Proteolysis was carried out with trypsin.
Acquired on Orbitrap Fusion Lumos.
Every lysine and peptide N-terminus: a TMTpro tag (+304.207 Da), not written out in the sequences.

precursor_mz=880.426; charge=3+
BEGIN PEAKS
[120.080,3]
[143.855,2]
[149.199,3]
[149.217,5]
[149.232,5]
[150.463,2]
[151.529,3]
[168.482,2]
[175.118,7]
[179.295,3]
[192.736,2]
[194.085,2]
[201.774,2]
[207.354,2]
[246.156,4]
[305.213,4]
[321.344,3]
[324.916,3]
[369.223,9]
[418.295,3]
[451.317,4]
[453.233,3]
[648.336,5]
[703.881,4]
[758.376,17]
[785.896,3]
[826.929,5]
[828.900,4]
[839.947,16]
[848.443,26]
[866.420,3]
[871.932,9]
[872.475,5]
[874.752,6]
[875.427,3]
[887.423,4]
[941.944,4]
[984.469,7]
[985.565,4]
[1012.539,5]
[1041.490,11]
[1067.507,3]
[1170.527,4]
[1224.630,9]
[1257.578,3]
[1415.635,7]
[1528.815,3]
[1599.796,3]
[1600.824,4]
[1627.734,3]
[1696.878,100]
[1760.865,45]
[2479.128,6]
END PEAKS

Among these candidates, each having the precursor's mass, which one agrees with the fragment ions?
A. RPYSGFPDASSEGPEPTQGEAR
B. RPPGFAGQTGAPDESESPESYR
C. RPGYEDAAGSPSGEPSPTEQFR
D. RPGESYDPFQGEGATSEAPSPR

(A)

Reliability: secure, 99%
Fragment annotation: 120.080 -> imm(F), 175.118 -> y1, 246.156 -> y2, 305.213 -> intact tag, 648.336 -> b9 2+, 758.376 -> y7, 874.752 -> parent-NH3 3+, 887.423 -> y8, 984.469 -> y9, 1012.539 -> b6, 1041.490 -> y10, 1170.527 -> y11, 1224.630 -> b8, 1257.578 -> y12, 1415.635 -> y14